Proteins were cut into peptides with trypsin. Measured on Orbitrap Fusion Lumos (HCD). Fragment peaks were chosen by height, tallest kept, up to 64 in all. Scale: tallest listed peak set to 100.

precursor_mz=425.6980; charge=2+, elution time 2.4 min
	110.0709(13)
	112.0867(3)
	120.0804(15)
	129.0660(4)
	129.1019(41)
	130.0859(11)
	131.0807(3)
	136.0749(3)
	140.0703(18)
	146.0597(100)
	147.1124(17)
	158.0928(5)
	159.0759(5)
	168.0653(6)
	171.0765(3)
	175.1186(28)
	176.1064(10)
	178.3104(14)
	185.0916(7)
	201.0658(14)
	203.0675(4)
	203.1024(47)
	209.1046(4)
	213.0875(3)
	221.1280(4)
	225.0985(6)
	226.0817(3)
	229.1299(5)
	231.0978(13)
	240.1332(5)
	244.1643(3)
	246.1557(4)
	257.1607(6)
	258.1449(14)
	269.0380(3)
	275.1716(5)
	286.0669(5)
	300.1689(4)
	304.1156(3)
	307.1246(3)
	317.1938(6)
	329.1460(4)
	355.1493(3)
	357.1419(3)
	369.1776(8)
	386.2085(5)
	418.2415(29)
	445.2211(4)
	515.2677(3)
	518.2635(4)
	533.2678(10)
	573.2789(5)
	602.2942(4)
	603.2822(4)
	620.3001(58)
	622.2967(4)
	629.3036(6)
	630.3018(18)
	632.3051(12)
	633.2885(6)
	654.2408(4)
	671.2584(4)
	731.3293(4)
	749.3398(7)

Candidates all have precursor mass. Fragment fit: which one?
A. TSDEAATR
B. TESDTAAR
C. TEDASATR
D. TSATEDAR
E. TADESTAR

B
For the b and y ions, the match counts are 4 for A, 8 for B, 4 for C, 3 for D and 3 for E.

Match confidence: confident
Ion assignments: 112.0867 = immonium R-NH3 | 158.0928 = y1-NH3 | 175.1186 = y1 | 203.1024 = a2 | 213.0875 = b2-H2O | 229.1299 = y2-NH3 | 231.0978 = b2 | 246.1557 = y2 | 300.1689 = y3-NH3 | 304.1156 = int. SDT | 317.1938 = y3 | 418.2415 = y4 | 533.2678 = y5 | 602.2942 = y6-H2O | 620.3001 = y6 | 731.3293 = y7-H2O | 749.3398 = y7